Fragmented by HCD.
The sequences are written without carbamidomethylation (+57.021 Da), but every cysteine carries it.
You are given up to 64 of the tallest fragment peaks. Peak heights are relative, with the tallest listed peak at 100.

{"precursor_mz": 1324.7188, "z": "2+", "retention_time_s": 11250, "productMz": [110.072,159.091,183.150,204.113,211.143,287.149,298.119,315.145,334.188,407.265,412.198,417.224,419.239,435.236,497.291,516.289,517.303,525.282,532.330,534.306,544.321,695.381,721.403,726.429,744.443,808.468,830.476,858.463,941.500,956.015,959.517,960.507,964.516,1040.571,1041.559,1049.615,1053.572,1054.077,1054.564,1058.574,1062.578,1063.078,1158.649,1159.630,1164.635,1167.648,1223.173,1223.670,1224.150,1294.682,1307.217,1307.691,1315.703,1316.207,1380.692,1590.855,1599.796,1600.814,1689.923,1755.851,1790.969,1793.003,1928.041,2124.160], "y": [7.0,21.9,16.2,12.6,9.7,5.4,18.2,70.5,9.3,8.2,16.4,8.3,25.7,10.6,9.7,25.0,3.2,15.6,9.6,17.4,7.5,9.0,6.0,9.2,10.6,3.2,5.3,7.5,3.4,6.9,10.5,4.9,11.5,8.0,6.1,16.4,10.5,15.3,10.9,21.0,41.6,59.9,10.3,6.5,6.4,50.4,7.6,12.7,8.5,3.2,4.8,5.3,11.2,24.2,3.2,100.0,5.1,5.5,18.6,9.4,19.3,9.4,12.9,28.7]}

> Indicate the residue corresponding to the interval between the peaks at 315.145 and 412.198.
The match is proline (P): gap 97.053, residue mass 97.053.

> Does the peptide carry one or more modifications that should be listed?
Negative.

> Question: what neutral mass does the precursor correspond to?
The expression (m/z − 1.00728) × 2 evaluates to 2647.423 Da.

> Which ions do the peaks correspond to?
419.239 -> y3, 532.330 -> y4, 695.381 -> y5, 808.468 -> y6, 1049.615 -> y8, 1164.635 -> y9, 1590.855 -> y13, 1689.923 -> y14, 1790.969 -> y15, 1928.041 -> y16, 964.516 -> y16^2+, 2124.160 -> y18, 1062.578 -> y18^2+, 1167.648 -> y20^2+, 315.145 -> b2, 412.198 -> b3, 525.282 -> b4, 721.403 -> b6, 858.463 -> b7, 959.517 -> b8, 1058.574 -> b9, 956.015 -> y16-17^2+, 1053.572 -> y18-18^2+, 1054.077 -> y18-17^2+, 1158.649 -> y20-18^2+, 1223.173 -> y21-17^2+, 298.119 -> b2-17, 941.500 -> b8-18, 1040.571 -> b9-18, 1041.559 -> b9-17, 287.149 -> a2, 497.291 -> a4, 1315.703 -> parent-18^2+, 1316.207 -> parent-17^2+, 183.150 -> int(PI-28), 211.143 -> int(PI), 334.188 -> int(PVH), 407.265 -> int(PIPV), 435.236 -> int(PVHT), 534.306 -> int(PVHTV), 544.321 -> int(PIPVH), 110.072 -> Imm-H, 159.091 -> Imm-W, 1063.078 -> y18^2+ iso1, 1223.670 -> y21-17^2+ iso1

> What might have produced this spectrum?
WQPIPVHTVPLSEDQLLYLPFR [99%]

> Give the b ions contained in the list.
b2, b3, b4, b6, b7, b8 and b9.

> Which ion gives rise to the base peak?
The identity of the m/z 1590.855 peak is y13: the last 13 residues (PLSEDQLLYLPFR), charge 1+.

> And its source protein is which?
Prostatic acid phosphatase (ACP3, P15309), residues 138 to 159.